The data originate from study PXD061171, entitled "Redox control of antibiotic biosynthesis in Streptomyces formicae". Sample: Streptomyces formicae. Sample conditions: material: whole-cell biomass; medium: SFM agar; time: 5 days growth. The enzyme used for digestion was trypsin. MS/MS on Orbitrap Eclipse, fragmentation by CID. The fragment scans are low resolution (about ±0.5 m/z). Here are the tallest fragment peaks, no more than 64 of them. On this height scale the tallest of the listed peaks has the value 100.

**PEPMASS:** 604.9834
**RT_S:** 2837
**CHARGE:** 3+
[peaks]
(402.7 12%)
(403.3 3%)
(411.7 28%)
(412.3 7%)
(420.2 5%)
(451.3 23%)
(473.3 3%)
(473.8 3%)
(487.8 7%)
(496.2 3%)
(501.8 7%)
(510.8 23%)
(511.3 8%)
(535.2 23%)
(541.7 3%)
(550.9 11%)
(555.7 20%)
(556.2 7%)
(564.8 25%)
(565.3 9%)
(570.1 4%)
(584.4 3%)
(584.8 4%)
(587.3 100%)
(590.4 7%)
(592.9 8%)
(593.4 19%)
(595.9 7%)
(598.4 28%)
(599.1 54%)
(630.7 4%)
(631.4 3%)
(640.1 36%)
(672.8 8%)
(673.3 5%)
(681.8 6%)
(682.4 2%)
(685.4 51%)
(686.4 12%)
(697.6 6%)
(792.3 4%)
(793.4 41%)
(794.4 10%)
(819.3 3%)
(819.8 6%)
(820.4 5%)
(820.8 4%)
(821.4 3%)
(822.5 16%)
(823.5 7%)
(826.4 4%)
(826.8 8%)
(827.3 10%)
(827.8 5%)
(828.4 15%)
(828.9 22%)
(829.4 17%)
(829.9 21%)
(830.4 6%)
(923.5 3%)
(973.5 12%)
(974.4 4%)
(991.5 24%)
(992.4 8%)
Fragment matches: 587.3 (y8-H2O 2+), 599.1 (precursor-H2O 3+), 685.4 (y3), 793.4 (b5), 640.1 (y9 2+), 598.4 (y2), 411.7 (y4 2+), 564.8 (b8 2+), 991.5 (b7), 451.3 (y1), 510.8 (y6 2+), 535.2 (b2), 555.7 (b8-H2O 2+), 822.5 (y4), 686.4 (y3 isotope), 973.5 (b7-H2O), 794.4 (b5 isotope), 992.4 (b7 isotope), 823.5 (y4 isotope), 681.8 (b10 2+), 420.2 (b1), 923.5 (y5), 496.2 (b7 2+)
Match: [TMTpro]-DDSGNPTHSFK[TMTpro] (prob. 99%)
Monoisotopic mass: 1811.9299 Da; Mass error: -0.9 ppm; Explained intensity: 65%; Backbone bonds with an ion: 8 of 10; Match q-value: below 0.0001; Residues the ladder does not order: S3-N5